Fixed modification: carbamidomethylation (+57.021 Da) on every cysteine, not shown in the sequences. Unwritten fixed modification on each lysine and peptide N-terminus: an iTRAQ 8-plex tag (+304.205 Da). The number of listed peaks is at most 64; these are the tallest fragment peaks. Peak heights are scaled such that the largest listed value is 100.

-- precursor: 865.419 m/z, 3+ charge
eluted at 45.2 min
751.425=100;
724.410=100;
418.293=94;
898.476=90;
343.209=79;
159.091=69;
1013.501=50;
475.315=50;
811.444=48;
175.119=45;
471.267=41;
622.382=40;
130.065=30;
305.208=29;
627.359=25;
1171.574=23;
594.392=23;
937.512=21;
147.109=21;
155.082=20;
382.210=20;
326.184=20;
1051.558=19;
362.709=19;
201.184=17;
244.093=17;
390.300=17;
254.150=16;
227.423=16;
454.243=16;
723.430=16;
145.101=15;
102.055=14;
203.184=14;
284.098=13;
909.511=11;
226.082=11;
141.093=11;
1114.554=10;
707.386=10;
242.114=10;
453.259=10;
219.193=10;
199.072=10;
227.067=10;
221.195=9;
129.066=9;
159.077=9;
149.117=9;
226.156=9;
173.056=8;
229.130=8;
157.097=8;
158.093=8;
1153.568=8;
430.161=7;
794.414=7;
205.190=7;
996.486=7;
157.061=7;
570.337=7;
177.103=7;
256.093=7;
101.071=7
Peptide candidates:
1. IGFEWNEDGAGTN[Deamidated]SSPGVQPAR - confident, 99%
Modified residues: deamidation on N13
Theoretical neutral mass: 2593.2352 Da
Intensity explained: 83%
Bond coverage: 17 of 21
Order not fixed by the main ion series: E7-A10, P20-A21
Fragment assignments:
751.425=100 <b4>;
724.410=100 <y7>;
418.293=94 <b1>;
898.476=90 <y9>;
343.209=79 <y3>;
159.091=69 <immonium W>;
1013.501=50 <y10>;
475.315=50 <b2>;
811.444=48 <y8>;
175.119=45 <y1>;
471.267=41 <y4>;
622.382=40 <b3>;
130.065=30 <n/a>;
305.208=29 <n/a>;
627.359=25 <y6>;
1171.574=23 <y12>;
594.392=23 <a3>;
937.512=21 <b5>;
147.109=21 <n/a>;
155.082=20 <int PG>;
382.210=20 <int PGVQ>;
326.184=20 <y3-NH3>;
1051.558=19 <b6>;
362.709=19 <y7++>;
201.184=17 <n/a>;
244.093=17 <int NE>;
390.300=17 <a1>;
254.150=16 <int PGV>;
227.423=16 <n/a>;
454.243=16 <y4-NH3>;
723.430=16 <a4>;
145.101=15 <n/a>;
102.055=14 <immonium E>;
203.184=14 <n/a>;
284.098=13 <n/a>;
909.511=11 <a5>;
226.082=11 <int NE-H2O>;
141.093=11 <n/a>;
1114.554=10 <y11>;
707.386=10 <y7-NH3>;
242.114=10 <int SPG>;
453.259=10 <y4-H2O>;
219.193=10 <n/a>;
199.072=10 <n/a>;
227.067=10 <n/a>;
221.195=9 <n/a>;
129.066=9 <int GA>;
159.077=9 <int GT>;
149.117=9 <n/a>;
226.156=9 <n/a>;
173.056=8 <int DG>;
229.130=8 <y2-NH3>;
157.097=8 <int GV>;
158.093=8 <y1-NH3>;
1153.568=8 <y12-H2O>;
430.161=7 <n/a>;
794.414=7 <y8-NH3>;
205.190=7 <n/a>;
996.486=7 <y10-NH3>;
157.061=7 <n/a>;
570.337=7 <y5>;
177.103=7 <n/a>;
256.093=7 <n/a>;
101.071=7 <immonium Q>

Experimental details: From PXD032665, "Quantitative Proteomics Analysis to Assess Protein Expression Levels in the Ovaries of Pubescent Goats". Origin (species): Capra hircus. Proteolytic enzyme: trypsin. Which instrument? Q Exactive HF.